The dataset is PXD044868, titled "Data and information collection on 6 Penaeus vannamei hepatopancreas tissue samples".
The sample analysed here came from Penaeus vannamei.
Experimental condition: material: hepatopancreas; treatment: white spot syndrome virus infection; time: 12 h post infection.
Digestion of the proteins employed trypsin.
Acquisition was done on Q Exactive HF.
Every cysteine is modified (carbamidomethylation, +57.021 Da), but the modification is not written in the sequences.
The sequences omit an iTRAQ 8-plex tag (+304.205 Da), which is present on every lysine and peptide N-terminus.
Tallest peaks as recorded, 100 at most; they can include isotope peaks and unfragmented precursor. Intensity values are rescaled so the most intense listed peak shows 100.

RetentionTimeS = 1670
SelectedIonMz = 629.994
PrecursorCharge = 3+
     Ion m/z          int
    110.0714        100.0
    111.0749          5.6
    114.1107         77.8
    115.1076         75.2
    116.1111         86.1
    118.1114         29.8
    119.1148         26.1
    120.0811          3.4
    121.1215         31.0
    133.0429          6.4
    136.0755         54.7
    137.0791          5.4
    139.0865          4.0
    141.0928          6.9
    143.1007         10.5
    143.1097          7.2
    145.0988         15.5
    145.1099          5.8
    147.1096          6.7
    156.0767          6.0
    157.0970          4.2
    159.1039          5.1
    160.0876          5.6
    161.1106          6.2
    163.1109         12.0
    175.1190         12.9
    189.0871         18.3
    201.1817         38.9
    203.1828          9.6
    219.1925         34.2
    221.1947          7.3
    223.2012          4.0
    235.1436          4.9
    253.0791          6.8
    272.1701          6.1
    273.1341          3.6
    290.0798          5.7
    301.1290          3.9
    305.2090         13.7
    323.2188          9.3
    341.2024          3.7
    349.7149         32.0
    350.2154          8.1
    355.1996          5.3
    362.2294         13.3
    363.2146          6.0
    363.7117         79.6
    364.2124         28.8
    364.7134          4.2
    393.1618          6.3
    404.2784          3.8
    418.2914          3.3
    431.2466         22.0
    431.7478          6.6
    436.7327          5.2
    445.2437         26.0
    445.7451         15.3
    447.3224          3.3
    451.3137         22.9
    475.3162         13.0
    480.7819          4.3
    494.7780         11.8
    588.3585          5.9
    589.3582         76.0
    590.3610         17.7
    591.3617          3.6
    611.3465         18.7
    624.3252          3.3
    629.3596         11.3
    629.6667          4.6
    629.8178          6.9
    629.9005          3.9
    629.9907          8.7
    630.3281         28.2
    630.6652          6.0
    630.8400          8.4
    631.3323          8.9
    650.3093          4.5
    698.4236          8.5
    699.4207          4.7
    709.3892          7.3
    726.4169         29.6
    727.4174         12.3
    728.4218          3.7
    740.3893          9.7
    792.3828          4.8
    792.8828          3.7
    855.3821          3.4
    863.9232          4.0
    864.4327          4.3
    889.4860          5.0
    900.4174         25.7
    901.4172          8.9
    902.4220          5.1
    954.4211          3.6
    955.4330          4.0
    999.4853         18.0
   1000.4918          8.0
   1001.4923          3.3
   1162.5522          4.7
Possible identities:
#1 GLNHYVCECK [0.99]
Elemental formula: C67[13C]14H130N22[15N]2O23S2
Calculated mass: 1886.9592 Da
Intensity explained: 69%
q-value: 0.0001
Taxon: Penaeus vannamei
Precursor neutral mass: 1886.960 Da
Peptide ends: one end was not made by the enzyme
Peak labels: 110.0714 [imm(H)]; 111.0749 [imm(H) iso1]; 114.1107 [tag reporter]; 115.1076 [tag reporter]; 116.1111 [tag reporter]; 118.1114 [tag reporter]; 119.1148 [tag reporter]; 121.1215 [tag reporter]; 133.0429 [imm(C(cam))]; 136.0755 [imm(Y)]; 137.0791 [imm(Y) iso1]; 273.1341 [internal HY-CO]; 290.0798 [internal CE]; 301.1290 [internal HY]; 305.2090 [intact tag]; 355.1996 [b4-NH3 2+]; 362.2294 [b1]; 363.7117 [b4 2+]; 364.2124 [b4 2+ iso1]; 364.7134 [b4 2+ iso2]; 436.7327 [b5-NH3 2+]; 445.2437 [b5 2+]; 445.7451 [b5 2+ iso1]; 447.3224 [a2]; 451.3137 [y1]; 475.3162 [b2]; 494.7780 [b6 2+]; 589.3582 [b3]; 590.3610 [b3 iso1]; 591.3617 [b3 iso2]; 611.3465 [y2]; 629.9907 [precursor 3+]; 650.3093 [y7 2+]; 698.4236 [a4]; 699.4207 [a4 iso1]; 709.3892 [b4-NH3]; 726.4169 [b4]; 727.4174 [b4 iso1]; 728.4218 [b4 iso2]; 740.3893 [y3]; 889.4860 [b5]; 900.4174 [y4]; 901.4172 [y4 iso1]; 902.4220 [y4 iso2]; 999.4853 [y5]; 1000.4918 [y5 iso1]; 1001.4923 [y5 iso2]; 1162.5522 [y6]